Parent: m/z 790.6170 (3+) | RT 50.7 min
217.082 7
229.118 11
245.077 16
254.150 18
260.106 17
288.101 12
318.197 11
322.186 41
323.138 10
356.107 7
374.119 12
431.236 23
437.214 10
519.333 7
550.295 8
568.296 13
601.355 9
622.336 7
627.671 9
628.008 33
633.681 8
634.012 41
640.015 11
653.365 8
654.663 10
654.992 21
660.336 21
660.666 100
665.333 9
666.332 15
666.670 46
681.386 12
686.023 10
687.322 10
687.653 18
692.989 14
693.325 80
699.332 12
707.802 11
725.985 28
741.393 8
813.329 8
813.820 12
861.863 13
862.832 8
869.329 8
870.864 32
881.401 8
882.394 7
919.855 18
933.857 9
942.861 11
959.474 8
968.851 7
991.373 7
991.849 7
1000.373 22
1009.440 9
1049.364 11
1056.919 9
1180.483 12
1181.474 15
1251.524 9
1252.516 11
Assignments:
ion	m/z
y4	431.236
y5	568.296
y6	681.386
y8	959.474
y16^2+	968.851
y14-H3PO4^2+	813.820
y16-H3PO4^2+	919.855
b3-H2O	288.101
b19-H3PO4^2+	1049.364
Ranking:
  SSMQPDNSS[Phospho]DS[Phospho]DYDLHGAQR, 0.35
  SSMQPDNS[Phospho]SDS[Phospho]DYDLHGAQR, 0.30
  SSMQPDNS[Phospho]S[Phospho]DSDYDLHGAQR, 0.25
The site of the modification is ambiguous.
Organism: Homo sapiens
Observed mass: 2368.829 Da

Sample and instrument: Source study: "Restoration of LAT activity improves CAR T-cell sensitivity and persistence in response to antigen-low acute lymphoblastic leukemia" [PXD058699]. The sample originates from Homo sapiens. Recorded for this sample: strain: Jurkat (CD22BBz CAR clone) co-incubated with NALM6; material: cells; time: 15 min co-incubation; extract: phosphopeptides (TiO2 and Fe-NTA enrichment); fraction: high pH fraction 5. The digesting enzyme was trypsin. Measured on Q Exactive HF-X (HCD).